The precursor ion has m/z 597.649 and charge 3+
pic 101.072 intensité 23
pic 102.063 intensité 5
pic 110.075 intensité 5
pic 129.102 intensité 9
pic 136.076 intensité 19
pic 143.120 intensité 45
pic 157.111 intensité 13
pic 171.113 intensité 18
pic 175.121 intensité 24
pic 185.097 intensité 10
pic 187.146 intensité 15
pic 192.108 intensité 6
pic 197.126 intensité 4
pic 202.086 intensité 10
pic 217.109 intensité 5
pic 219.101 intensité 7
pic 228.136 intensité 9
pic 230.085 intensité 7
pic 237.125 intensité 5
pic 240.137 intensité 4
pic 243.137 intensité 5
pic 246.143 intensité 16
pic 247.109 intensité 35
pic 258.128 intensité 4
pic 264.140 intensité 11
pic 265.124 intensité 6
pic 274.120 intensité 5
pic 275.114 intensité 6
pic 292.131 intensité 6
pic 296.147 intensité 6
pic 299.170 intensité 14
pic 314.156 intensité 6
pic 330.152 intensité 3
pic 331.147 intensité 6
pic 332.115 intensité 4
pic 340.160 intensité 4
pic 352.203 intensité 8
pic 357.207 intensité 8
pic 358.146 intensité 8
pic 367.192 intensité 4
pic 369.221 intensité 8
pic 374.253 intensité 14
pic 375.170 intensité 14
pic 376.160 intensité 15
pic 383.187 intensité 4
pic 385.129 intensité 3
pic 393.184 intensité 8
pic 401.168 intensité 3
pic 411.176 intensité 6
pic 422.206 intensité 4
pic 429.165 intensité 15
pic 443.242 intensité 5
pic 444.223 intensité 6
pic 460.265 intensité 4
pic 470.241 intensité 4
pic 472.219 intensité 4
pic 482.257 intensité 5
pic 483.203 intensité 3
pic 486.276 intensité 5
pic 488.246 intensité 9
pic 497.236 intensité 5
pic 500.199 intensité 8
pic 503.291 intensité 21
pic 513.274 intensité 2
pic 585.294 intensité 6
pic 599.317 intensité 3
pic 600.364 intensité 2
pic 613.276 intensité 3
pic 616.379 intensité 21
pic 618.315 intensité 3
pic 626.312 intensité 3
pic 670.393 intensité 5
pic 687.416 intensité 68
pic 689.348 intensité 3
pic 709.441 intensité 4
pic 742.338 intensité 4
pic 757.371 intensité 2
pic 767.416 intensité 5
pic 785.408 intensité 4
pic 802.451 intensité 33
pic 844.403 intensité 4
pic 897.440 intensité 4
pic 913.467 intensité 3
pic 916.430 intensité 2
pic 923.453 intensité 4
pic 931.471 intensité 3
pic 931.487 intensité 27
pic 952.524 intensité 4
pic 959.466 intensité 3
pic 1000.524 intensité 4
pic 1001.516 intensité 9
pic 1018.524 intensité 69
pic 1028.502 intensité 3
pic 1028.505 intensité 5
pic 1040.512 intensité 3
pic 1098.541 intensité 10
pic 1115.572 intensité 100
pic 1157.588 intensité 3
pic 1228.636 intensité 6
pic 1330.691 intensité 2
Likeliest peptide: AVQYTLPSEDALEKAR
Confidence: 99%
Cleavages seen: 12 of 15; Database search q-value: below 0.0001; Protein: Meso-diaminopimelate D-dehydrogenase (ddh, P04964); Position in protein: 165-180; Taxon: Corynebacterium glutamicum; Observed mass: 1789.925 Da; Order not fixed by the main ion series: A1-V2, Y4-T5, K14-A15
Fragment matches: 101.072 [immonium Q] | 136.076 [immonium Y] | 143.120 [a(2)] | 171.113 [b(2)] | 175.121 [y(1)] | 228.136 [internal VQ] | 243.137 [internal LE] | 292.131 [internal QY] | 299.170 [b(3)] | 374.253 [y(3)] | 429.165 [internal PSED] | 444.223 [b(4)-H2O] | 486.276 [y(4)-NH3] | 500.199 [internal PSEDA] | 503.291 [y(4)] | 616.379 [y(5)] | 670.393 [y(6)-NH3] | 687.416 [y(6)] | 785.408 [y(7)-NH3] | 802.451 [y(7)] | 913.467 [y(8)-H2O] | 931.487 [y(8)] | 1000.524 [y(9)-H2O] | 1018.524 [y(9)] | 1098.541 [y(10)-NH3] | 1115.572 [y(10)] | 1228.636 [y(11)]

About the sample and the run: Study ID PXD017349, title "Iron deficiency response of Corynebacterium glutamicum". The sample under study is from Corynebacterium glutamicum ATCC 13032. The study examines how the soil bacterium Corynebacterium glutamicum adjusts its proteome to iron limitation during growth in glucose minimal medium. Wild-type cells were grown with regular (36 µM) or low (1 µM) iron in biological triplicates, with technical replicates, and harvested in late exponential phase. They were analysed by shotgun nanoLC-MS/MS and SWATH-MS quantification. Recorded for this sample: strain: ATCC 13032; genotype: wild type; material: cells; medium: glucose minimal medium; time: late exponential phase; treatment: regular iron; dose: 36 µM iron. Digest: trypsin. Run on TripleTOF 6600.